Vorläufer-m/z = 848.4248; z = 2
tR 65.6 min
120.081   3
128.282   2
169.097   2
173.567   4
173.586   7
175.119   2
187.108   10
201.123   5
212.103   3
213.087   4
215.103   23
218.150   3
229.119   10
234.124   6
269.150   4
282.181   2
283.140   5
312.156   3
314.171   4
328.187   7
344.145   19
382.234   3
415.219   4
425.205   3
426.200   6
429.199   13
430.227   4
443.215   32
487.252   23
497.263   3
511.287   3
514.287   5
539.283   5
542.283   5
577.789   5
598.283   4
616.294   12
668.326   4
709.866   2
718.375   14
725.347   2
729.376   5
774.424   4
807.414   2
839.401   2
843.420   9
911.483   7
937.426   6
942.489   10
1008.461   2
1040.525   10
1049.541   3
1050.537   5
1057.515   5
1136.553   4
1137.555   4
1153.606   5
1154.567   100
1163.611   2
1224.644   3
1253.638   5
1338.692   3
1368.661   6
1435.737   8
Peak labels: 218.150 = y2+ +AK, 430.227 = y4+ +PD, 487.252 = y5+ +G, 616.294 = y6+ +E, 729.376 = y7+ +I, 843.420 = y8+ +N, 942.489 = y9+ +V, 1057.515 = y10+ +D, 1154.567 = y11+ +P, 577.789 = y11++, 1253.638 = y12+ +V, 1368.661 = y13+ +D, 215.103 = b2+ +VD, 328.187 = b3+ +I, 443.215 = b4+ +D, 542.283 = b5+ +V, 201.123 = y2-NH3+, 598.283 = y6-H2O+, 1136.553 = y11-H2O+, 425.205 = b4-H2O+, 187.108 = a2+, 415.219 = a4+, 514.287 = a5+, 213.087 = int(PD), 229.119 = int(DI), 312.156 = int(DVP), 344.145 = int(DID), 426.200 = int(PDVN), 539.283 = int(PDVNI), 668.326 = int(PDVNIE), 1137.555 = y11-H2O+ M+1
Assignment: VDIDVPDVNIEGPDAK (highly likely)
Modified residues: none | Formula: C73H118N18O28 | Monoisotopic mass: 1694.8363 Da | Error: -0.7 ppm | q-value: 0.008 | Source protein: AHNAK nucleoprotein (Ahnak, E9Q616) | Measured neutral mass: 1694.835 Da

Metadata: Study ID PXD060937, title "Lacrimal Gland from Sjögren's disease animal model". Organism of origin: Mus musculus. Sample details: material: lacrimal gland; strain: NOR/LtJ (NOD-derived); health: Sjögren's disease model (dry eye); time: 38 weeks of age; extract: urea lysate, S-Trap tryptic digest. Proteins were proteolysed with trypsin. Fragment spectra were generated by HCD and measured on Orbitrap Fusion ETD.